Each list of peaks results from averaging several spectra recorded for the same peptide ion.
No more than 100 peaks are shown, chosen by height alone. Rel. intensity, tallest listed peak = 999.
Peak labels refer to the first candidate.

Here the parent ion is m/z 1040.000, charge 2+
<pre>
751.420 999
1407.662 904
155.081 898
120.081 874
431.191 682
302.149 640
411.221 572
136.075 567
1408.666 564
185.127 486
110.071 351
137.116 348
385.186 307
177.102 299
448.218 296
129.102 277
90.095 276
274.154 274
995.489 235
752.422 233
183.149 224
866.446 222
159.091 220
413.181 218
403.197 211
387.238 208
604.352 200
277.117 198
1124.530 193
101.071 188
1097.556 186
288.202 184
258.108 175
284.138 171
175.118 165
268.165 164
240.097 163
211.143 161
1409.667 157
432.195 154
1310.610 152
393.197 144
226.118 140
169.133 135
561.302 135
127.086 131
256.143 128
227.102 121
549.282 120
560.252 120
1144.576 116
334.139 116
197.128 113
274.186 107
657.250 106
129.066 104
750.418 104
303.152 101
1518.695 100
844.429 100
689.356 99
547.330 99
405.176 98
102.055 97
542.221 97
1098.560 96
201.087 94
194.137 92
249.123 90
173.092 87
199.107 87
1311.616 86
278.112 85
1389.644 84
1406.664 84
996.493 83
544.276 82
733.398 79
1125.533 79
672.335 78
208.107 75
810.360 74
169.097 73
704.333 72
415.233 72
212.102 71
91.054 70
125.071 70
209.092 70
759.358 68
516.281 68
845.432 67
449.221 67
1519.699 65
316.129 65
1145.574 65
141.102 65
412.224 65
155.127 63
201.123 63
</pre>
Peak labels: 185.127: y1 +R[Label:13C(6)15N(4)], 411.221: y3 +PE, 547.330: y4 +K[Label:13C(6)15N(2)], 604.352: y5 +G, 751.420: y6 +F, 866.446: y7 +D, 995.489: y8 +E, 1124.530: y9 +E, 1310.610: y10 +W, 1407.662: y11 +P, 704.333: y11 2+, 211.143: b2 +IP, 268.165: b3 +G, 415.233: b4 +F, 544.276: b5 +E, 672.335: b6 +Q, 1389.644: y11-H2O, 1518.695: y12-NH3, 759.358: y12-H2O 2+, 183.149: a2, 387.238: a4, 516.281: a5, 302.149: PGF internal, 316.129: GFE-H2O internal, 334.139: GFE internal, 405.176: FEQ internal, 413.181: PWE internal, 431.191: PGFE internal, 542.221: PWEE internal, 657.250: PWEED internal, 101.071: Imm-Q, 102.055: Imm-E, 120.081: Imm-F, 159.091: Imm-W, 303.152: PGF internal M+1, 412.224: y3 M+1, 432.195: PGFE internal M+1, 752.422: y6 M+1, 996.493: y8 M+1, 1125.533: y9 M+1, 1311.616: y10 M+1, 1408.666: y11 M+1, 1409.667: y11 M+2, 1519.699: y12-NH3 M+1
Call: IPGFEQPWEEDFGK[Label:13C(6)15N(2)]PER[Label:13C(6)15N(4)]
Assignment confidence: 0.99
PTMs: a heavy SILAC label on K14 and a heavy SILAC label on R17
Monoisotopic mass: 2077.9864 Da
Matched intensity: 54%
Bonds covered: 14 of 16
From protein: Phosphoribosylformylglycinamidine synthase (purL, P15254)
Protein positions: 342-358
Organism: Escherichia coli

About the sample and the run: Sample species: Escherichia coli. Which fragmentation method? HCD.